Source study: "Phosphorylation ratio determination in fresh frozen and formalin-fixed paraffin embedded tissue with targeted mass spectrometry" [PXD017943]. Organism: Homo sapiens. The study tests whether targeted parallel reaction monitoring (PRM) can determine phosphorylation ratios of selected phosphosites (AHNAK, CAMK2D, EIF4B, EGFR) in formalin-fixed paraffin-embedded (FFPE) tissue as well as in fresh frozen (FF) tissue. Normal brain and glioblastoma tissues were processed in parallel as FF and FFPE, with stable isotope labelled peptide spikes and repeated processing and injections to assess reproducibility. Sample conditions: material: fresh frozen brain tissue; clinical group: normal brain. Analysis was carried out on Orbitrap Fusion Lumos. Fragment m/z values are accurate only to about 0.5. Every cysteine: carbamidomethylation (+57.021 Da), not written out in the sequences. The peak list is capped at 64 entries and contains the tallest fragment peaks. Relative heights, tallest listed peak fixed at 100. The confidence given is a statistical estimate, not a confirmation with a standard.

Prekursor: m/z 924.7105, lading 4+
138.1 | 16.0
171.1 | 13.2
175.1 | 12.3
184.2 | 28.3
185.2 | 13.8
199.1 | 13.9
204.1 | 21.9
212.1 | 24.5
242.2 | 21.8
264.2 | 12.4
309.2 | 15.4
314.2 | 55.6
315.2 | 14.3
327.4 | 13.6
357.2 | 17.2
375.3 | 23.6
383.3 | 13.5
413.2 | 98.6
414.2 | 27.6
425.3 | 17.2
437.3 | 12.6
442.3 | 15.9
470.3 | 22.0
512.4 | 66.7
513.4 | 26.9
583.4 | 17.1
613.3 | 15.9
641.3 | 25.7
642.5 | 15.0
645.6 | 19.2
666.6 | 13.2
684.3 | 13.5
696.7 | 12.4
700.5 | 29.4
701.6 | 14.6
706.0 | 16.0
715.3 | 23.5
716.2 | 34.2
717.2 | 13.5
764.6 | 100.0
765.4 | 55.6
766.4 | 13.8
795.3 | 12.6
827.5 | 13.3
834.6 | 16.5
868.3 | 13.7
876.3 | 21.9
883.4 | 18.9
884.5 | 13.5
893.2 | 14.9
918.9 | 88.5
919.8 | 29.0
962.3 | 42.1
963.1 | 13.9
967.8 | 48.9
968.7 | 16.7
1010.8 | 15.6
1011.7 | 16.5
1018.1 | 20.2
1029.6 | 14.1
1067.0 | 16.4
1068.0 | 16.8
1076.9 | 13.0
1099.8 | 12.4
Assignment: none found
Observed mass: 3694.813 Da